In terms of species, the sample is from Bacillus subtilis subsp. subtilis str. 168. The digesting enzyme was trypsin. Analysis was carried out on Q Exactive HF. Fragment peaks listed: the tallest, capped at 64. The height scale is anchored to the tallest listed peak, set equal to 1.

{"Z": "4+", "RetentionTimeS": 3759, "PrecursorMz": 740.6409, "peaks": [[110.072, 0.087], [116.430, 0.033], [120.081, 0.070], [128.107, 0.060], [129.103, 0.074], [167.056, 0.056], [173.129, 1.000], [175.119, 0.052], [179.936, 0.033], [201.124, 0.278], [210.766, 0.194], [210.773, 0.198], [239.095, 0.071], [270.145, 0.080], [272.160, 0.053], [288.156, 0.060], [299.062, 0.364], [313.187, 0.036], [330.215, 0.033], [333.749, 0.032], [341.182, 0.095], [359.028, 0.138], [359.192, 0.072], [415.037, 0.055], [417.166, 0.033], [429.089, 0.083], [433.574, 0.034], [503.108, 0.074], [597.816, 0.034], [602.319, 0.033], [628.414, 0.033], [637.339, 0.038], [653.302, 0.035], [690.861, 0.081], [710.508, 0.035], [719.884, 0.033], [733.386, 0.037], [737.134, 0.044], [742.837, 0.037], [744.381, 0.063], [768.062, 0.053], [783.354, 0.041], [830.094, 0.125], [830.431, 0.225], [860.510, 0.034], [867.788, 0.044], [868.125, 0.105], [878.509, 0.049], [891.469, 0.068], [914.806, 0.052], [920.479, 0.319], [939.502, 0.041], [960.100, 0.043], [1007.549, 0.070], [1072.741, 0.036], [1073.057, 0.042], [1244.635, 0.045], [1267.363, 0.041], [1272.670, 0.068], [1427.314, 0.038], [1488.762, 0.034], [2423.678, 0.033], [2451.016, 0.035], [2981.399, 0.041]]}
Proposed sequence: SISAISVASHEVGHALQHQESYGALVLR [0.90]
PTMs: none
Formula: C129H207N39O41
Calculated monoisotopic mass: 2958.5312 Da
Share of listed intensity explained: 54%
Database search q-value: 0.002
Protein's organism: Bacillus subtilis
Peak labels: 110.072 [imm. H], 173.129 [a2], 175.119 [y1], 201.124 [b2], 270.145 [b3-H2O], 272.160 [internal ISA], 288.156 [b3], 313.187 [internal ALQ], 341.182 [b4-H2O], 359.192 [b4], 628.414 [y6], 744.381 [y20³⁺], 768.062 [y21³⁺], 830.094 [y23³⁺], 830.431 [y23³⁺ iso1], 867.788 [y24³⁺], 868.125 [y24³⁺ iso1], 878.509 [y8], 920.479 [y26³⁺], 939.502 [y17²⁺], 1007.549 [y9], 1244.635 [y23²⁺], 1272.670 [y11]